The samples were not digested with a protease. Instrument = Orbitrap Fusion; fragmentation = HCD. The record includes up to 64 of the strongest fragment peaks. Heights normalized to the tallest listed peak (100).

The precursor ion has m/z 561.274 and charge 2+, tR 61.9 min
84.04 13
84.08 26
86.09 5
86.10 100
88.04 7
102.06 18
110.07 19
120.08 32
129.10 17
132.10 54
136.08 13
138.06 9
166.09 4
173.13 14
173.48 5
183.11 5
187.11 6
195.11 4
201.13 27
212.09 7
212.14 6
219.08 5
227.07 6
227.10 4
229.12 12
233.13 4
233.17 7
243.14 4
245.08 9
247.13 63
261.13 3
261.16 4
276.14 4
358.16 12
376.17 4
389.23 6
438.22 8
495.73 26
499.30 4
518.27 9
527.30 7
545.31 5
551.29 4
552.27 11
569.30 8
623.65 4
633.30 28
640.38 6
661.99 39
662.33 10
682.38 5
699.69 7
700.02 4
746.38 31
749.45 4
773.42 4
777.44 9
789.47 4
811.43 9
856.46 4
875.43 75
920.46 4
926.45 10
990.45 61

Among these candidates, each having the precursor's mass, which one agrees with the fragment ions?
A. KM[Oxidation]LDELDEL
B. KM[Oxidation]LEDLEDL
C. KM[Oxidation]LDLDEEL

Option B, KM[Oxidation]LEDLEDL. For the b and y ions, the match counts are 8 for A, 12 for B and 5 for C.

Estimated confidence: 0.99
Labelled peaks: immonium E-H2O (84.04) | immonium K-NH3 (84.08) | immonium L/I (86.10) | immonium D (88.04) | immonium E (102.06) | y1 (132.10) | b2-CH4SO (212.14) | internal-ED-H2O (227.07) | y2-H2O (229.12) | internal-M[Oxidation]L-CO (233.13) | internal-LE (243.14) | internal-ED (245.08) | y2 (247.13) | internal-M[Oxidation]L (261.13) | b2 (276.14) | y3-H2O (358.16) | y3 (376.17) | b3 (389.23) | b7^2 (438.22) | b8^2 (495.73) | b4 (518.27) | precursor-H2O^2 (552.27) | b5-CH4SO (569.30) | b5 (633.30) | b6-CH4SO (682.38) | b6 (746.38) | b7-CH4SO (811.43) | b7 (875.43) | b8-CH4SO (926.45) | b8 (990.45)